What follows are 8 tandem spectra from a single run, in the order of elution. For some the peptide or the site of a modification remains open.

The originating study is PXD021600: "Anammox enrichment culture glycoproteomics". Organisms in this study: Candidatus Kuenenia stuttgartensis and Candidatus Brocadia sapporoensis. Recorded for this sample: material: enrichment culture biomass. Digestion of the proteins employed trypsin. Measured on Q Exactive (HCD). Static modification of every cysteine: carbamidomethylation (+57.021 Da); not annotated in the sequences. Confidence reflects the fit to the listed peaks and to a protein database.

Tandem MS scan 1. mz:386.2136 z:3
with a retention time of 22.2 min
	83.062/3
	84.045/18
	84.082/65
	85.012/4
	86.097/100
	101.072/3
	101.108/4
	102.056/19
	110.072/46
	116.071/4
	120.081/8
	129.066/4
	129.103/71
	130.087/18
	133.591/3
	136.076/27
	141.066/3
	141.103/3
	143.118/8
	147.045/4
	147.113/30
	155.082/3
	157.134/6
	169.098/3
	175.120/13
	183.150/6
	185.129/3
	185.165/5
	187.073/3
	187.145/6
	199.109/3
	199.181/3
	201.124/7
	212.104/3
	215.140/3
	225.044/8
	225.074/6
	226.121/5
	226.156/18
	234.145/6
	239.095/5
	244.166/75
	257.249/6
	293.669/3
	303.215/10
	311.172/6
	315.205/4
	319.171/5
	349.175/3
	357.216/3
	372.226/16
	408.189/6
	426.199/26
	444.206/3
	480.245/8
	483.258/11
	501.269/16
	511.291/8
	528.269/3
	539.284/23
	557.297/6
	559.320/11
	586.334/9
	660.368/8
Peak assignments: 86.097 = Imm-L/I, 244.166 = y2, 129.103 = y1-18, 84.082 = Imm-K-17, 147.113 = y1, 426.199 = b4-18, 539.284 = b5-18, 102.056 = a1, 130.087 = y1-17, 84.045 = Imm-E-18, 226.156 = y2-18, 372.226 = y4, 501.269 = y5, 483.258 = y5-18, 557.297 = b5, 311.172 = b3-18, 226.121 = internal GAP, 315.205 = y3, 101.108 = Imm-K, 129.066 = internal GA, 101.072 = internal GA-28, 444.206 = b4, 141.103 = internal AP-28, 357.216 = y7^2, 187.073 = internal EG, 169.098 = internal AP
Leading candidate: EAKDLVEGAPK, probability 99%

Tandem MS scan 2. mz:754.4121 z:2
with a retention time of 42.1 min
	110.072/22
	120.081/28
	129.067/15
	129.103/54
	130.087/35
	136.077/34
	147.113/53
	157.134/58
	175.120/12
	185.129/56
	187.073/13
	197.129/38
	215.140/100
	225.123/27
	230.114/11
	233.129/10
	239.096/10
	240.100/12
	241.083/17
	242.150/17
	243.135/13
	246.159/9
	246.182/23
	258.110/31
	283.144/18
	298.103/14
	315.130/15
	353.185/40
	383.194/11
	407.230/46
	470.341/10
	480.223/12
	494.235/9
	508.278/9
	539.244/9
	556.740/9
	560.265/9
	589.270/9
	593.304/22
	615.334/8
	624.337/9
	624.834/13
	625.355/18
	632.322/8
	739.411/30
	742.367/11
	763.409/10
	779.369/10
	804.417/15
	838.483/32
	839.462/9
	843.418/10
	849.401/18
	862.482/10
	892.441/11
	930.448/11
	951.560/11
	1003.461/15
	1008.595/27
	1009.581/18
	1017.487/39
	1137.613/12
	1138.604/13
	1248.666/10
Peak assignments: 215.140 = a2, 129.103 = y1-18, 147.113 = y1, 353.185 = b3-18, 130.087 = y1-17, 838.483 = y7, 739.411 = y6, 1008.595 = y9, 225.123 = b2-18, 246.182 = y2, 110.072 = Imm-H, 315.130 = internal QEG, 624.834 = y11-17^2, 243.135 = b2, 1137.613 = y10, 480.223 = internal VNHE, 951.560 = y8, 1248.666 = y11-17, 539.244 = b5-18, 624.337 = y11-18^2, 494.235 = internal NHEI
Leading candidate: EIQEGIVNHEIVK, probability 99%

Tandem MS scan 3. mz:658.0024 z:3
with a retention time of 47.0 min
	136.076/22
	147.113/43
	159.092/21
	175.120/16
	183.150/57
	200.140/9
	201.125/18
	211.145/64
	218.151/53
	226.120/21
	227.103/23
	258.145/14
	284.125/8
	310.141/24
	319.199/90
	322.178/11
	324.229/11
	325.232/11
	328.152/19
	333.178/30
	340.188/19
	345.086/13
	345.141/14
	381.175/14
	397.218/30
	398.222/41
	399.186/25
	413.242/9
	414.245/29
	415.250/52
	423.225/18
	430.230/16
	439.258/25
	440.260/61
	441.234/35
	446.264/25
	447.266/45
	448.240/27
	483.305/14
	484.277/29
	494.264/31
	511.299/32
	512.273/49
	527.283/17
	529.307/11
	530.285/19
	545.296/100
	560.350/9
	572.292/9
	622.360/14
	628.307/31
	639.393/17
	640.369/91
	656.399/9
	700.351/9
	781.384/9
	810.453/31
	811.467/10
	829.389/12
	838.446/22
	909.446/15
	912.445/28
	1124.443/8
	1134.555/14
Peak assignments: 628.307 = b6, 810.453 = a8, 136.076 = Imm-Y, 838.446 = b8, 175.120 = y1, 909.446 = y7, 1134.555 = y9, 781.384 = y6
Leading candidate: ERAEAAPLPQQENYSLR, probability 90%

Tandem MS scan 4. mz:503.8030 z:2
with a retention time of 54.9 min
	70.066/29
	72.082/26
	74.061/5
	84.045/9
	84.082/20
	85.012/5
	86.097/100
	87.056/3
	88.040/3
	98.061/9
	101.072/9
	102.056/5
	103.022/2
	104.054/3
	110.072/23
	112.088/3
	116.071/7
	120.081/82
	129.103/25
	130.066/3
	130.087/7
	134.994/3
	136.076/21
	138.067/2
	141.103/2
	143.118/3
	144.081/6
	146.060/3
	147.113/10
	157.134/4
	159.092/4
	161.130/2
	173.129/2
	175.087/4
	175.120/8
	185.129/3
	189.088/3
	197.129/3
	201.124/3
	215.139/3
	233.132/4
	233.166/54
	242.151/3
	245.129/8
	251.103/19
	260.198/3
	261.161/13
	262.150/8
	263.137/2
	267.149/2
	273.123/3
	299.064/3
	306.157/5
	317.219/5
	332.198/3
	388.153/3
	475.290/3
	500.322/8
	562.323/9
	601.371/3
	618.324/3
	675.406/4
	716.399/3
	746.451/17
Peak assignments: 86.097 = Imm-L/I, 120.081 = Imm-F, 233.166 = a2, 129.103 = y1-18, 84.082 = Imm-K-17, 746.451 = y8, 261.161 = b2, 147.113 = y1, 562.323 = y6, 130.087 = y1-17, 74.061 = Imm-T, 317.219 = y3, 675.406 = y7, 157.134 = internal IA-28, 475.290 = y5, 332.198 = b3, 201.124 = internal LS, 260.198 = y2, 185.129 = internal IA, 173.129 = internal LS-28
Leading candidate: FIALSGTGLK, probability 99%

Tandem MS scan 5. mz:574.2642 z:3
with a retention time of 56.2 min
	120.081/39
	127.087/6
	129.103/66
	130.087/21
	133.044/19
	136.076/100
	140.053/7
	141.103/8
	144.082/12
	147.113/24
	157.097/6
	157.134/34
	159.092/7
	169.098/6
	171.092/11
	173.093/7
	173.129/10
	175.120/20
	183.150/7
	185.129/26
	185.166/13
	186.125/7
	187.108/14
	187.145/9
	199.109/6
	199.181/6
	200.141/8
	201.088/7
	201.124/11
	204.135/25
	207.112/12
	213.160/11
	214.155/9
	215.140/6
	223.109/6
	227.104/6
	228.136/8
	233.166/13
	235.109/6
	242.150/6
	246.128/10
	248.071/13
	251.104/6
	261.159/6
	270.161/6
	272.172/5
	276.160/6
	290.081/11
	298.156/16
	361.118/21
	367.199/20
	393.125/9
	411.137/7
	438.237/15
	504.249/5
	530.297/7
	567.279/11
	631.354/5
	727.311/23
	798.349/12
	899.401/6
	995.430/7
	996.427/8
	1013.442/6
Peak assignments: 136.076 = Imm-Y, 129.103 = y1-18, 157.134 = a2, 185.129 = b2, 204.135 = y2, 147.113 = y1, 727.311 = y6, 361.118 = internal ACE, 130.087 = y1-17, 367.199 = y3, 133.044 = Imm-C(cam), 438.237 = y4, 187.108 = y2-17, 248.071 = internal SC, 798.349 = y7, 207.112 = internal AY-28, 567.279 = y5, 290.081 = internal CE, 393.125 = internal YSC-18, 200.141 = internal IN-28, 996.427 = y9-18 M+1, 228.136 = internal IN, 995.430 = y9-18, 411.137 = internal YSC, 186.125 = y2-18, 173.093 = internal TA, 201.088 = internal EA, 223.109 = internal YS-28, 235.109 = internal AY, 899.401 = y8, 251.104 = internal YS, 1013.442 = y9
Leading candidate: IAYSCINTACEAYGK, probability 99%

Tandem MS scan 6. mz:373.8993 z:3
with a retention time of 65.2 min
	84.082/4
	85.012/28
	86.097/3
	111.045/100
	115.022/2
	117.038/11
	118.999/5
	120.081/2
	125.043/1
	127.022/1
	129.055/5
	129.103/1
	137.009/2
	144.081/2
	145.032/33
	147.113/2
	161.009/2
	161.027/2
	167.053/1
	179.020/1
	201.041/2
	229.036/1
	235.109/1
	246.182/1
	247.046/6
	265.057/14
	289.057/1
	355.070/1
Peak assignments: 84.082 = Imm-K-17, 86.097 = Imm-L/I, 120.081 = Imm-F, 147.113 = y1, 129.103 = y1-18, 246.182 = y2
Leading candidate: KVDIASFLVK, probability 60%; other, probability 40%

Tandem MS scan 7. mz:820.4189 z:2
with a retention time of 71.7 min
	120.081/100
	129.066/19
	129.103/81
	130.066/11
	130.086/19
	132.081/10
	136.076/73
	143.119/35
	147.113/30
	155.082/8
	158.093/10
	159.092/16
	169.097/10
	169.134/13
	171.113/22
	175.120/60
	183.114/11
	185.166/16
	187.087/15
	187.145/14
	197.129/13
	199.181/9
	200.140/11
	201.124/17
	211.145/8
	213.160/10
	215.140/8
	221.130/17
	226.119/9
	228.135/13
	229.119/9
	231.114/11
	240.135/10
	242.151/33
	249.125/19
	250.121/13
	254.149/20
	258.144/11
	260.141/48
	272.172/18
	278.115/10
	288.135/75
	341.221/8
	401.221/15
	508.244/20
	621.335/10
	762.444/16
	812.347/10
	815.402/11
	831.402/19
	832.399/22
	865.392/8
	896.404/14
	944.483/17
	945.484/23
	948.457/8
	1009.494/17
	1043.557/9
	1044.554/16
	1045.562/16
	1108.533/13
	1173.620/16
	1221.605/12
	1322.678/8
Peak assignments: 120.081 = Imm-F, 129.103 = y1-18, 143.119 = a2, 147.113 = y1, 171.113 = b2, 508.244 = y4, 130.086 = y1-17, 401.221 = b4-18, 1108.533 = y9, 1221.605 = y10, 258.144 = y2-18, 621.335 = y5
Leading candidate: GIFTLDDEKITMEK, probability 90%

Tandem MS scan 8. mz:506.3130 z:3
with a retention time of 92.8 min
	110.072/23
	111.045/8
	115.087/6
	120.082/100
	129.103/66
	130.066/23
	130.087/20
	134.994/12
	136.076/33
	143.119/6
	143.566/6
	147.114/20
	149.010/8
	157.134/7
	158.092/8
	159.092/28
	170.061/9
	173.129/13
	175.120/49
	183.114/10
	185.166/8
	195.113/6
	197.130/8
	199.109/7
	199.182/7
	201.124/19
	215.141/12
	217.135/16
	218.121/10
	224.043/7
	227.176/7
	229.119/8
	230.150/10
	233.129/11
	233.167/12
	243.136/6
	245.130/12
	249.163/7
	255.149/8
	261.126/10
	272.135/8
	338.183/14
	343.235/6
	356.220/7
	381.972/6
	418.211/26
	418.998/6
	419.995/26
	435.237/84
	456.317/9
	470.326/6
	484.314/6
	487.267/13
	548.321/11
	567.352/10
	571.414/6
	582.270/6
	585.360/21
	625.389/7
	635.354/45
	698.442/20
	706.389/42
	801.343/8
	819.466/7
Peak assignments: 435.237 = y3, 175.120 = y1, 635.354 = y5, 706.389 = y6, 136.076 = Imm-Y, 418.211 = y3-17, 585.360 = b5, 698.442 = b6, 338.183 = y2, 548.321 = y4, 218.121 = y3^2, 230.150 = b2, 567.352 = b5-18, 456.317 = b4, 158.092 = y1-17, 356.220 = internal LIE, 819.466 = y7, 484.314 = internal KLIE, 343.235 = b3
Leading candidate: TKLIEILASIPYR, probability 99%